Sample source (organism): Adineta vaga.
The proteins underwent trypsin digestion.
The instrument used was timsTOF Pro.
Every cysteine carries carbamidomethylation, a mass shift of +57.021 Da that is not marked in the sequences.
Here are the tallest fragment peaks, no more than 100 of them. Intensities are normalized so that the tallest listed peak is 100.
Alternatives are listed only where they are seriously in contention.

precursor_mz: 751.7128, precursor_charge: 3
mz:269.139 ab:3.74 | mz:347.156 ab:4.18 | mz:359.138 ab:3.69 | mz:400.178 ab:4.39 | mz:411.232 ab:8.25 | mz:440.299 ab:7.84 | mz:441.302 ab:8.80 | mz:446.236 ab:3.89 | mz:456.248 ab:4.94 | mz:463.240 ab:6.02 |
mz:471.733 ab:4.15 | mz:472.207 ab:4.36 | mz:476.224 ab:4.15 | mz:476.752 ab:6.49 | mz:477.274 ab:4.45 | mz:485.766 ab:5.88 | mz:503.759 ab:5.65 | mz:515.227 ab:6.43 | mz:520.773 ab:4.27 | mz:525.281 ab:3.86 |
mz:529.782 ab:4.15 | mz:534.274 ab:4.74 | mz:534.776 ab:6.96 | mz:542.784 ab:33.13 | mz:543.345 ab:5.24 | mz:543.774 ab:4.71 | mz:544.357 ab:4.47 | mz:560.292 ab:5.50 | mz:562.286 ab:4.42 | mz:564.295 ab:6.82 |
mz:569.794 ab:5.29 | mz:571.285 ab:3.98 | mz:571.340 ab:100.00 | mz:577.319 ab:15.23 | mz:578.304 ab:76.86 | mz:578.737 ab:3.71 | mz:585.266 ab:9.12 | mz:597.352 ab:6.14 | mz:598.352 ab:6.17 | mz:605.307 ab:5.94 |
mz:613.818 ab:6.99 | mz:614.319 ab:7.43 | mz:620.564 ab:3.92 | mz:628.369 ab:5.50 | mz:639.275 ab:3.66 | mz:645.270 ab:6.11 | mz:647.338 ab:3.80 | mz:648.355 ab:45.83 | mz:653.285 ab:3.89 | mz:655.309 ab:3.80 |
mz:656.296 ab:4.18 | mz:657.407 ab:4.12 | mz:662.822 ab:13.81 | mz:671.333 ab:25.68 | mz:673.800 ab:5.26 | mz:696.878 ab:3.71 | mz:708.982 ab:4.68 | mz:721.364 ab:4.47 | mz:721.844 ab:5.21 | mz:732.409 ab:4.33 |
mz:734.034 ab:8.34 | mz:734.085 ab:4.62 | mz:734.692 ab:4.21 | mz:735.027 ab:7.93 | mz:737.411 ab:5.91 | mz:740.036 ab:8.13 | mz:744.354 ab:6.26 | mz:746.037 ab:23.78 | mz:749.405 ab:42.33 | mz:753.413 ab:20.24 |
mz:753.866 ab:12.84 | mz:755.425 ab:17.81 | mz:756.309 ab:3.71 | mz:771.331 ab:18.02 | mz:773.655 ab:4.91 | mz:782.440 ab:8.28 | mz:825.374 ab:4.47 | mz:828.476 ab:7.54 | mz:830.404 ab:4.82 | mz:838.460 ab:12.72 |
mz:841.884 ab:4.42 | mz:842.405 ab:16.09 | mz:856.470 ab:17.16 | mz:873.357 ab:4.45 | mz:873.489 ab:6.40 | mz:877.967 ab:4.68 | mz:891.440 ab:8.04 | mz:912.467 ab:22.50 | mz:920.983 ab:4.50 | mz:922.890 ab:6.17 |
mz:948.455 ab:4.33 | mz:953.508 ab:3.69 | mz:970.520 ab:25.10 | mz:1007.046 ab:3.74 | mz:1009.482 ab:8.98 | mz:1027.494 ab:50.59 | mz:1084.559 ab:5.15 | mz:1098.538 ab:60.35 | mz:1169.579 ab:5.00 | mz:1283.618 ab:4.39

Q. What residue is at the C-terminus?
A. K (lysine).

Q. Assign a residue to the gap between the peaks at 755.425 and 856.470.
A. The spacing comes out at 101.045. That corresponds to threonine (T), residue mass 101.048.

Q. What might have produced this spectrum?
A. RLGLMPSTNNAADYTATTDLK
Probability correct: 0.99

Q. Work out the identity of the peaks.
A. 571.34 -> b_5, 578.30 -> b_11²⁺, 1098.54 -> y_10, 1027.49 -> y_9, 648.36 -> y_6, 749.41 -> y_7, 542.78 -> b_10²⁺, 671.33 -> b_13²⁺, 970.52 -> b_9, 746.04 -> p-NH3³⁺, 912.47 -> y_8, 755.43 -> b_7, 856.47 -> b_8, 577.32 -> y_5, 662.82 -> b_13-NH3²⁺, 838.46 -> b_8-H2O, 585.27 -> int. PSTNNA, 1009.48 -> y_9-H2O, 440.30 -> b_4, 828.48 -> a_8, 614.32 -> b_12²⁺+i, 613.82 -> b_12²⁺, 476.75 -> b_9-H2O²⁺, 744.35 -> b_14-NH3²⁺, 605.31 -> b_12-NH3²⁺, 737.41 -> b_7-H2O, 485.77 -> b_9²⁺, 560.29 -> y_5-NH3, 569.79 -> b_11-NH3²⁺, 543.35 -> a_5, 1084.56 -> b_10, 1169.58 -> y_11, 830.40 -> b_16-NH3²⁺, 534.27 -> b_10-NH3²⁺, 841.88 -> y_16²⁺, 1283.62 -> y_12

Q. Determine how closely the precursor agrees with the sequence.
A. The m/z should be 751.7108 in theory, so the error is +2.6 ppm.

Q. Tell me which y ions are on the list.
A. y5, y6, y7, y8, y9, y10, y11, y12 and y16.

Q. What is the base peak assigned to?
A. For m/z 571.340, the assignment is b_5: the first 5 residues (RLGLM), charge 1+.

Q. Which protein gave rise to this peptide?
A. mitogen-activated protein kinase kinase (XAT740_LOCUS17705, A0A814N7N7, Adineta ricciae), residues 77 to 97.